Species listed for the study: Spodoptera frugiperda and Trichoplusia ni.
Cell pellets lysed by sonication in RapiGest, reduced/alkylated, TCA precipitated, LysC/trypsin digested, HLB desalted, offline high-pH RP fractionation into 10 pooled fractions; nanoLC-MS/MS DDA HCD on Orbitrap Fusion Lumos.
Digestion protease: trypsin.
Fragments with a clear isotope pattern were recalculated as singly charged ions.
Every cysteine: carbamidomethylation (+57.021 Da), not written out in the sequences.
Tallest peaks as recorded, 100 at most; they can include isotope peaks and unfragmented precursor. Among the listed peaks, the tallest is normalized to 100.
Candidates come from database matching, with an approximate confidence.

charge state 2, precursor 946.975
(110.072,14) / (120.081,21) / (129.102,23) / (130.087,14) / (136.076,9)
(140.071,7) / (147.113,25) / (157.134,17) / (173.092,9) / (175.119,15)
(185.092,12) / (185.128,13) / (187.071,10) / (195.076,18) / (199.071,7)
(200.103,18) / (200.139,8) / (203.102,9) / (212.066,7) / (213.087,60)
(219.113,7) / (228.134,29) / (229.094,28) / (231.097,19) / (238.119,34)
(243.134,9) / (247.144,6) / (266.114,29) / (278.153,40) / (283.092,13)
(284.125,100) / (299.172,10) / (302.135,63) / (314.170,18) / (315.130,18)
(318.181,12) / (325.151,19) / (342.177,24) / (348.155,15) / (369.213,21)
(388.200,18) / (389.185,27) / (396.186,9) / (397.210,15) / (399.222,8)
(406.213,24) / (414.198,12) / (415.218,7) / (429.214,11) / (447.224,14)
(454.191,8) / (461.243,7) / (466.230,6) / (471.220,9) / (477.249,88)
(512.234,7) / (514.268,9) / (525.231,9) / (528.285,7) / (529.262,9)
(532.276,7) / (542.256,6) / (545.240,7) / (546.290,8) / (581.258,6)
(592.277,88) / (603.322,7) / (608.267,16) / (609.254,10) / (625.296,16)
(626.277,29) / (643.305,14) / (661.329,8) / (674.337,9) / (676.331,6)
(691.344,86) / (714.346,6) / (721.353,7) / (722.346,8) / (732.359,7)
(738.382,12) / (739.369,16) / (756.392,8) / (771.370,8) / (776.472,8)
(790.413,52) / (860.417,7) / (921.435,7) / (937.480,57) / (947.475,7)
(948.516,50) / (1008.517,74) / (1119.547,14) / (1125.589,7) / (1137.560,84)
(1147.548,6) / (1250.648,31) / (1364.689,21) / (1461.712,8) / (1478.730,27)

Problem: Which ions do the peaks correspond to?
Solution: 147.113 y1+ +K, 278.153 y2+ +M, 406.213 y3+ +Q, 477.249 y4+ +A, 592.277 y5+ +D, 691.344 y6+ +V, 790.413 y7+ +V, 937.480 y8+ +F, 1008.517 y9+ +A, 1137.560 y10+ +E, 1250.648 y11+ +L, 1364.689 y12+ +N, 1478.730 y13+ +N, 231.097 b2+ +ET, 302.135 b3+ +A, 415.218 b4+ +L, 529.262 b5+ +N, 643.305 b6+ +N, 756.392 b7+ +L, 129.102 y1-H2O+, 130.087 y1-NH3+, 388.200 y3-H2O+, 389.185 y3-NH3+, 1119.547 y10-H2O+, 674.337 y12-NH3++, 1461.712 y13-NH3+, 213.087 b2-H2O+, 284.125 b3-H2O+, 397.210 b4-H2O+, 512.234 b5-NH3+, 625.296 b6-H2O+, 626.277 b6-NH3+, 738.382 b7-H2O+, 739.369 b7-NH3+, 203.102 a2+, 157.134 int. AL-CO, 173.092 int. TA, 185.128 int. AL, 187.071 int. DA, 200.103 int. AQ, 200.139 int. LN-CO, 219.113 int. AF, 228.134 int. LN, 229.094 int. NN, 243.134 int. LE, 247.144 int. FV, 299.172 int. ALN, 314.170 int. LEA, 315.130 int. DAQ, 318.181 int. AFV, 342.177 int. LNN, 348.155 int. EAF, 414.198 int. VDAQ, 447.224 int. EAFV, 461.243 int. LEAF, 471.220 int. NNLE, 120.081 imm. F

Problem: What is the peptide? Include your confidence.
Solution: {"ETALNNLEAFVVDAQMK": "secure, 99%"}

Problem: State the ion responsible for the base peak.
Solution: What appears at m/z 284.125 is b3-H2O+, namely the first 3 residues (ETA), charge 1+ after loss of water.

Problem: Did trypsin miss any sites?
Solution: There are none.